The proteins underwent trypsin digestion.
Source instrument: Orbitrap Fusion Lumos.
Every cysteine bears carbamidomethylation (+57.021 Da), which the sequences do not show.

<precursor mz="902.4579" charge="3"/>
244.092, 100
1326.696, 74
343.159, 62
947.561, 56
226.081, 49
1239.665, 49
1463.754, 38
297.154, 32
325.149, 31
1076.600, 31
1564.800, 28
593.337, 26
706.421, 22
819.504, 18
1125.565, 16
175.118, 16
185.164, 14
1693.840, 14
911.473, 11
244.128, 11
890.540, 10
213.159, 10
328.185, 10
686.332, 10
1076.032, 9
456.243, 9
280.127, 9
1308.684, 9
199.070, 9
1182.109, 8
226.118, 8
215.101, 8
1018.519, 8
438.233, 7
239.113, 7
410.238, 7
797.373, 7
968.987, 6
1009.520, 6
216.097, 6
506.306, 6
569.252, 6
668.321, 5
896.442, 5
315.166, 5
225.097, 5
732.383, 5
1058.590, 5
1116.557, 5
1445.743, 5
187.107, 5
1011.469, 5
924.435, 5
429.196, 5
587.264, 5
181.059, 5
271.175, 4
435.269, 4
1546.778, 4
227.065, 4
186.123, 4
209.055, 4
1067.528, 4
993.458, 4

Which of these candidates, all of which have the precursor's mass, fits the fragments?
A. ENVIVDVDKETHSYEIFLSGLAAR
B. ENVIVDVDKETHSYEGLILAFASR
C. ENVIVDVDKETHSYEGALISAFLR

Option C. Counting the matched b and y ions gives 18 for A, 19 for B and 24 for C.

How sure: 99%
Identified fragments: {"175.118": "y1", "185.164": "int(VI-28)", "187.107": "int(VD-28)", "213.159": "int(VI)", "215.101": "int(VD)", "216.097": "a2", "225.097": "int(HS)", "226.081": "b2-18", "227.065": "b2-17", "239.113": "int(TH)", "244.092": "b2", "244.128": "int(DK)", "271.175": "y2-17", "315.166": "a3", "325.149": "b3-18", "328.185": "int(IVD)", "343.159": "b3", "429.196": "int(VDVD)", "435.269": "y3", "438.233": "b4-18", "456.243": "b4", "506.306": "y4", "593.337": "y5", "706.421": "y6", "732.383": "y13^2", "819.504": "y7", "890.540": "y8", "911.473": "y16^2", "947.561": "y9", "968.987": "y17^2", "1009.520": "y18-18^2", "1018.519": "y18^2", "1058.590": "y10-18", "1067.528": "y19-17^2", "1076.032": "y19^2", "1076.600": "y10", "1116.557": "y20-18^2", "1125.565": "y20^2", "1182.109": "y21^2", "1239.665": "y11", "1308.684": "y12-18", "1326.696": "y12", "1445.743": "y13-18", "1463.754": "y13", "1546.778": "y14-18", "1564.800": "y14", "1693.840": "y15"}